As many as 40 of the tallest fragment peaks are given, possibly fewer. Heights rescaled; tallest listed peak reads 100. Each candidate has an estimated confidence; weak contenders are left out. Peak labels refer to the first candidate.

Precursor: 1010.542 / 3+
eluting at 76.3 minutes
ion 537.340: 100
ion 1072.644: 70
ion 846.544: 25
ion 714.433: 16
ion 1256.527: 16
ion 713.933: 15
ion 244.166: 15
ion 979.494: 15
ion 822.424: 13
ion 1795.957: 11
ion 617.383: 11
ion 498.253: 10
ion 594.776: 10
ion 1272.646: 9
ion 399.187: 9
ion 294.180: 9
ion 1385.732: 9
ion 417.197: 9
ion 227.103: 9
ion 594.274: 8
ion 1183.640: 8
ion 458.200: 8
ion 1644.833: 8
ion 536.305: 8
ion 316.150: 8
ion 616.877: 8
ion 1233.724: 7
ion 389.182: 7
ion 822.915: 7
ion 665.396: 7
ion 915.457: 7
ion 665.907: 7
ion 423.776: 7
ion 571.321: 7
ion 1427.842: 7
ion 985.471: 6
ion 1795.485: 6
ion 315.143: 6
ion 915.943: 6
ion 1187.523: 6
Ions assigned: {"244.166": "y2 +PK", "537.340": "y5 +PPV", "846.544": "y8 +PLV", "423.776": "y8++", "1072.644": "y10 +PE", "316.150": "b3 +SDL", "417.197": "b4 +T", "1385.732": "b12", "822.424": "b14++ +EE", "915.457": "b15++ +W", "979.494": "b16++ +Q", "399.187": "b4-H2O", "498.253": "b5-H2O", "227.103": "internal PE", "294.180": "internal VPP", "315.143": "internal WQ", "536.305": "internal PEPLV"}
Likeliest peptide: SDLTVKEKEELIEEWQPEPLVPPVPK, probability 90%
Calculated monoisotopic mass: 3028.6009 Da; Share of listed intensity explained: 62%; Taxon: Homo sapiens; Precursor neutral mass: 3028.604 Da

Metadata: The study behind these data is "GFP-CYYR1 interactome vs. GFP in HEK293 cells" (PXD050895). The sample was sourced from Homo sapiens. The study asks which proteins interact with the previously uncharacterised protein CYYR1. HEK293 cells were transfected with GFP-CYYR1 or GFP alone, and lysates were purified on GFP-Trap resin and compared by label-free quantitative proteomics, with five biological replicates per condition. Experimental condition: strain: HEK293; material: cell lysate; extract: GFP-Trap affinity pull-down. Proteins were subjected to digestion with trypsin. Fragmentation: HCD; instrument: Q Exactive HF-X.